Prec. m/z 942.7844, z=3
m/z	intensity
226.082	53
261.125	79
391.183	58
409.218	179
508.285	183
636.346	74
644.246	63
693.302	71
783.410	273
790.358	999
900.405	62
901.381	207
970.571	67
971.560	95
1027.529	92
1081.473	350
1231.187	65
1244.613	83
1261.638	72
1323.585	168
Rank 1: LSHAVQFPFFSIENQYQPSSQEDK 90%
Chemical formula: C128H184N32O41; Calculated mass: 2825.3297 Da; Error: +0.6 ppm; Share of listed intensity explained: 89%; Backbone bonds with an ion: 11 of 23; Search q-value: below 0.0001; Protein's organism: Saccharomyces cerevisiae; Measured neutral mass: 2825.331 Da
Fragment matches:
m/z 391.183: y3
m/z 409.218: b4
m/z 508.285: b5
m/z 636.346: b6
m/z 644.246: internal-PSSQED
m/z 693.302: y6
m/z 783.410: b7
m/z 790.358: y7
m/z 900.405: y15^2
m/z 901.381: y8-NH3
m/z 1027.529: b9
m/z 1081.473: y9
m/z 1244.613: b11-NH3
m/z 1261.638: b11
m/z 1323.585: y11

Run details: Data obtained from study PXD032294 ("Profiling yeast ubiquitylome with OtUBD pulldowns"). Derived from Saccharomyces cerevisiae. Sample details: material: whole cell lysate, affinity pulldown eluate; medium: YPD; time: mid-exponential phase. The peptides result from digestion with trypsin. Acquired on Q Exactive.